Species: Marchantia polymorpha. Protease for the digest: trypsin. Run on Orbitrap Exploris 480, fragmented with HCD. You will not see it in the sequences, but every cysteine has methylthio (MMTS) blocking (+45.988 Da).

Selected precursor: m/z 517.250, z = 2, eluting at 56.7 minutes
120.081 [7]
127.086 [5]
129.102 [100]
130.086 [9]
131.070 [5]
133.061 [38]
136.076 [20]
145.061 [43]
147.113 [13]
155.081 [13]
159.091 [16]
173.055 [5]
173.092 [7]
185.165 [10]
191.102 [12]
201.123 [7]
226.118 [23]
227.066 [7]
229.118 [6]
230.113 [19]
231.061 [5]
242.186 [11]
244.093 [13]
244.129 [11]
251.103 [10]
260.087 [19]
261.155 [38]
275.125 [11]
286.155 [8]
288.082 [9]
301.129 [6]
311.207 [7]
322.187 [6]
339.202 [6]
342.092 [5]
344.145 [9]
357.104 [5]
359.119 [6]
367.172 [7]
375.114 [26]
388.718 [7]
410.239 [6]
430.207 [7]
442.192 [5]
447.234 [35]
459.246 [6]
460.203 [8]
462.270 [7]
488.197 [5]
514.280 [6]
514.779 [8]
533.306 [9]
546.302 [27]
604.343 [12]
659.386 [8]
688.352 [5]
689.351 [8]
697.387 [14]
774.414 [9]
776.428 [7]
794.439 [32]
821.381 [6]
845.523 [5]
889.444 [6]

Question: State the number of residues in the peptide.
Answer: 9 residues long.

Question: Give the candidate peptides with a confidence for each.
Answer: SGDDIVWNK
Confidence: 99%

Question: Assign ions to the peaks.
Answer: 129.102 is y1-H2O; 145.061 is b2; 261.155 is y2; 447.234 is y3; 546.302 is y4; 375.114 is b4; 260.087 is b3; 159.091 is Imm-W; 147.113 is y1; 244.129 is y2-NH3; 288.082 is internal GDD; 130.086 is y1-NH3; 774.414 is y6; 344.145 is internal DDI; 659.386 is y5; 460.203 is a5; 430.207 is y3-NH3; 889.444 is y7; 357.104 is b4-H2O; 488.197 is b5

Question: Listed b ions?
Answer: b2, b3, b4 and b5.

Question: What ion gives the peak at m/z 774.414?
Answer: m/z 774.414: y6, the last 6 residues (DIVWNK), charge 1+.

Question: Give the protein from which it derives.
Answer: UTP--glucose-1-phosphate uridylyltransferase (AXG93_267s1180, A0A176VMI2), residues 45 to 53.